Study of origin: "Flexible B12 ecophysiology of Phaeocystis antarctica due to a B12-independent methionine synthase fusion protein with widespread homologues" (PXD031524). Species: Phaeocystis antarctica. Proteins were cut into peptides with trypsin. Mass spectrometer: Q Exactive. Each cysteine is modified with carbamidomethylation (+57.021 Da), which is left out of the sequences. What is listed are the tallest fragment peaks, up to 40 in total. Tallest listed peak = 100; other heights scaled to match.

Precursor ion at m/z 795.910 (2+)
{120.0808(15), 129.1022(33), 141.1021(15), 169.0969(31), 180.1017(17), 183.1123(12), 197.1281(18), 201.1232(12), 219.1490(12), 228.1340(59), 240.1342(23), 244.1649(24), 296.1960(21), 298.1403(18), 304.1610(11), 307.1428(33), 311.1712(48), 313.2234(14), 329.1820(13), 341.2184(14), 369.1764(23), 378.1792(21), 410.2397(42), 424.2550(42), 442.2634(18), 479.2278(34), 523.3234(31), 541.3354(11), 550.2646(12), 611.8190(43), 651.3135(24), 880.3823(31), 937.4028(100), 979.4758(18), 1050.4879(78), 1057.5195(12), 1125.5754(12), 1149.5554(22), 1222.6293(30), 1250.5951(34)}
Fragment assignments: 129.1022 (y1-H2O), 183.1123 (internal TV-H2O), 201.1232 (internal TV), 228.1340 (b3), 307.1428 (y2), 313.2234 (a4), 341.2184 (b4), 378.1792 (y3), 424.2550 (b5-H2O), 442.2634 (b5), 479.2278 (y4), 523.3234 (b6-H2O), 541.3354 (b6), 550.2646 (y5), 651.3135 (y6), 880.3823 (y9), 937.4028 (y10), 1050.4879 (y11), 1149.5554 (y12), 1250.5951 (y13)
Assignment: AGVITVIGGGDTATACK 99%
Modifications: only the fixed ones
Formula: C66H115N19O24S
Theoretical neutral mass: 1589.8083 Da
Species: Phaeocystis antarctica
Stretches of unproven order: A1-V3, G9-D11, C16-K17